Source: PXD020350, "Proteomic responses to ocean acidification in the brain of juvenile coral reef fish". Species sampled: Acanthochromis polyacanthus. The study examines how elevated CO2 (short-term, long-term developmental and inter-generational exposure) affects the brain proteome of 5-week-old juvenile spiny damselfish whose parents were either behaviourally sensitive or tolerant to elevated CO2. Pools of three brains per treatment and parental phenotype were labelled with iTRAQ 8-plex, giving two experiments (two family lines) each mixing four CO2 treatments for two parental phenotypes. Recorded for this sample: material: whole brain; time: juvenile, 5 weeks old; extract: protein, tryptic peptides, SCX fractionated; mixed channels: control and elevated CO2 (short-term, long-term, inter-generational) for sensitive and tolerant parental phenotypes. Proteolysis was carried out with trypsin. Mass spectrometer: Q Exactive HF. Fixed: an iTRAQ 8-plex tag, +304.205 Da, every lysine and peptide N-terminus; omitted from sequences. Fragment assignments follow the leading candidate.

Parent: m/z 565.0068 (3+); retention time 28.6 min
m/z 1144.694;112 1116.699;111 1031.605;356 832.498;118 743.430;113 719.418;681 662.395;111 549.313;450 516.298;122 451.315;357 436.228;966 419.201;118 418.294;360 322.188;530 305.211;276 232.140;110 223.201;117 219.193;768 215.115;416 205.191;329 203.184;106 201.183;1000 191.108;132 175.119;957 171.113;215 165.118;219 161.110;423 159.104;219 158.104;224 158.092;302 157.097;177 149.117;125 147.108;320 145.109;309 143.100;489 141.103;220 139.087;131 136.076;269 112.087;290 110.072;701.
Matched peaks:
  175.119 y(1) +R
  232.140 y(2) +G
  436.228 y(4) +GF
  549.313 y(5) +I
  662.395 y(6) +L
  719.418 y(7) +G
  832.498 y(8) +L
  418.294 b(1) +I
  1031.605 b(7)
  1144.694 b(8) +L
  158.092 y(1)-NH3
  215.115 y(2)-NH3
  419.201 y(4)-NH3
  743.430 b(4)-NH3
  1116.699 a(8)
  112.087 imm R-NH3
  305.211 intact tag
Top hit: IRGETLGLIGFGR, probability 0.99
Mods: only the fixed ones; Elemental formula: C69[13C]7H129N22[15N]O20; Matched intensity: 44%; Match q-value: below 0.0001; Order taken from the database: R2-T5, G10-F11